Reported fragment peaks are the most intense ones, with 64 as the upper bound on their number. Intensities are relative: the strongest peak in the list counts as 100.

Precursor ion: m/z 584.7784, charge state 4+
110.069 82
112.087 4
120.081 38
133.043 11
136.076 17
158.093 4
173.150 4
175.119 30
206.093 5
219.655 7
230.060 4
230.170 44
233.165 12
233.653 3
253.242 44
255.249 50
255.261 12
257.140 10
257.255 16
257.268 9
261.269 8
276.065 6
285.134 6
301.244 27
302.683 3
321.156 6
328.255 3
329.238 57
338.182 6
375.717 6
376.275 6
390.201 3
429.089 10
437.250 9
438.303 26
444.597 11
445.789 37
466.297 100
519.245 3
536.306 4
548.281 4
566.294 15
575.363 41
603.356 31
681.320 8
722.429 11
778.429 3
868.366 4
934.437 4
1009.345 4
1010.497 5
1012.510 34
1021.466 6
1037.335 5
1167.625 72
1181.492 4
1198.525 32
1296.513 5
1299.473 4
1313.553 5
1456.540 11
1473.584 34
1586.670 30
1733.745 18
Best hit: (tmt)-VHHFIC(cam)DC(cam)SNRDEVYR
Estimated confidence: high, 99%
PTMs: a TMT 6/10/11-plex tag on the N-terminus, carbamidomethylation on C6 and carbamidomethylation on C8
Error: +2.4 ppm
Matched intensity: 64%
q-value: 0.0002
Source protein: Short chain dehydrogenase/reductase family 16C, member 5a (A0A3Q2DGL0)
Species: Cyprinodon variegatus
Observed mass: 2335.084 Da
Order not shown by the fragments: C8-R11
Peak assignments: 110.069 immonium H, 112.087 immonium R-NH3, 120.081 immonium F, 133.043 immonium C(cam), 136.076 immonium Y, 158.093 y1-NH3+, 175.119 y1+, 230.170 intact tag, 233.653 b2++, 257.140 int HF-CO, 276.065 int C(cam)D, 285.134 int HF, 301.244 a1+, 321.156 y2-NH3+, 329.238 b1+, 338.182 y2+, 375.717 b4++, 437.250 y3+, 438.303 a2+, 466.297 b2+, 548.281 y4-H2O+, 566.294 y4+, 575.363 a3+, 603.356 b3+, 681.320 y5+, 934.437 y7-NH3+, 1021.466 y8-NH3+, 1181.492 y9-NH3+, 1198.525 y9+, 1313.553 y10+, 1473.584 y11+, 1586.670 y12+, 1733.745 y13+

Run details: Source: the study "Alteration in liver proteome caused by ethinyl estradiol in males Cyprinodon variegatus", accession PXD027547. This sample is of Cyprinodon variegatus origin. Recorded for this sample: run type: fraction series; material: liver; sex: male; TMT mix: 5 ethinyl estradiol 100 ng/L pools and 5 solvent control (DMSO) pools; time: 7 days exposure. Proteins were cut into peptides with trypsin. Mass spectrometer used: LTQ Orbitrap Elite.